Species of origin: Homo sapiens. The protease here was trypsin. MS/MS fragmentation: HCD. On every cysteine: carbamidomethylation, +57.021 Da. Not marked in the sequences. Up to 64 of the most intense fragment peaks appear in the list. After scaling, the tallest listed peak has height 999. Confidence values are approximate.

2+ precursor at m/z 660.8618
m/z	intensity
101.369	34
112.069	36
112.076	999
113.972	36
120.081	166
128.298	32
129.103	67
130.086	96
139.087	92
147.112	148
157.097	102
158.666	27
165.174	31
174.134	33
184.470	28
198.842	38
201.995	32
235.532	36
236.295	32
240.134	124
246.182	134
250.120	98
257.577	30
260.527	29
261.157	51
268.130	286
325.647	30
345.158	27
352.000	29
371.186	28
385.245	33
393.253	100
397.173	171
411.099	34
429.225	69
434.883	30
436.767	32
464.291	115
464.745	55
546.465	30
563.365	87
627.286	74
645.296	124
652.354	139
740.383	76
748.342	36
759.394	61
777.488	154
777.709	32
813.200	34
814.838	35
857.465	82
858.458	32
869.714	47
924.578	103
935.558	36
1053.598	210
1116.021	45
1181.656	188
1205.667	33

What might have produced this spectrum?
(ac)-PQEFTIVAFVK
Confidence: 0.99

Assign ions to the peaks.
y1 147.112
y2 246.182
y3 393.253
y4 464.291
y5 563.365
y7 777.488
y9 1053.598
y10 1181.656
b2 268.130
b3 397.173
b5 645.296
y1-18 129.103
y1-17 130.086
b2-18 250.120
b5-18 627.286
a1 112.076
a2 240.134
precursor-17^2 652.354
internal TIVA 385.245
immonium F 120.081

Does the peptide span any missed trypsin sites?
Count: 0.

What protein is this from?
Apolipoprotein B-100 (APOB, P04114), residues 2049 to 2059.

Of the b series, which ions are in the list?
b2, b3 and b5.

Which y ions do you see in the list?
y1, y2, y3, y4, y5, y7, y9 and y10.